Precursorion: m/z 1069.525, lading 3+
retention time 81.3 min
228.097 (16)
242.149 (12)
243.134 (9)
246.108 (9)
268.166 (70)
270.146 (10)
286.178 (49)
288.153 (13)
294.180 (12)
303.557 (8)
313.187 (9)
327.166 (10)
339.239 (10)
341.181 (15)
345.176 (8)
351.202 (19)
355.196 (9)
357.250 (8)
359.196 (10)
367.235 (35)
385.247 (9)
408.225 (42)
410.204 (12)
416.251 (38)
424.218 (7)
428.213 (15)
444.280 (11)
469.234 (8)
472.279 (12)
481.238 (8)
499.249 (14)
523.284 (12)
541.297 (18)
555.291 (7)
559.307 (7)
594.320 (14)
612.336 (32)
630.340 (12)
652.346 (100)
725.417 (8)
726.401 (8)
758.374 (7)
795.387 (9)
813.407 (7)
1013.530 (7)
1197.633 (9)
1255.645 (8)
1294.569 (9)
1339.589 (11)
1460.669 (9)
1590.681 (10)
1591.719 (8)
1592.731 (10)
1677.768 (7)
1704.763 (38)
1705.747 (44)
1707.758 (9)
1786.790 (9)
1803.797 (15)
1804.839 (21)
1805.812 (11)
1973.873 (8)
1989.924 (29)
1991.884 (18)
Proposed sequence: AITVSSALQSGTVWVNCYSVVSAQCPFGGFK (0.90)
Chemical formula: C144H220N36O43S2
Monoisotopic mass: 3205.5576 Da
Bond coverage: 13 of 30
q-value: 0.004
Protein: Aldehyde dehydrogenase 1A1 (ALDH1A1, P48644)
Position in protein: 440-470
Taxon: Bos taurus
Ions assigned:
m/z 652.346: y6
m/z 268.166: b3-18
m/z 286.178: b3
m/z 408.225: y4
m/z 367.235: b4-18
m/z 612.336: b7-18
m/z 351.202: y3
m/z 1991.884: y18
m/z 541.297: b6-18
m/z 228.097: int(SSA-18)
m/z 288.153: int(TVS)
m/z 242.149: int(LQ)
m/z 630.340: b7
m/z 294.180: y2
m/z 472.279: b5
m/z 444.280: a5
m/z 1805.812: y17
m/z 1592.731: y15
m/z 270.146: int(TVS-18)
m/z 1197.633: b13-18
m/z 385.247: b4
m/z 246.108: int(SSA)
m/z 313.187: int(ALQ)
m/z 345.176: int(VSSA)
m/z 725.417: b8-18
m/z 1973.873: y18-18
m/z 357.250: a4
m/z 559.307: b6
m/z 555.291: y5

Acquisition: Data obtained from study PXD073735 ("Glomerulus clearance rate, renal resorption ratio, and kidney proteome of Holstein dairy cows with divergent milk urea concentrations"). Source species: Bos taurus. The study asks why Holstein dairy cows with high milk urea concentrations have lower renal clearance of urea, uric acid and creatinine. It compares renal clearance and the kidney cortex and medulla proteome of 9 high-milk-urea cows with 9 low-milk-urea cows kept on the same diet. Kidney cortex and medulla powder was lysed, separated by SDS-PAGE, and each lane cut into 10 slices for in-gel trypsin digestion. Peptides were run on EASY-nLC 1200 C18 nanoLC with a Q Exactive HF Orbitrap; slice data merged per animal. Recorded for this sample: strain: German Holstein; material: kidney cortex and medulla; medium: total mixed ration, 15% crude protein. Protease for the digest: trypsin. Tandem mass spectra were obtained on Q Exactive HF.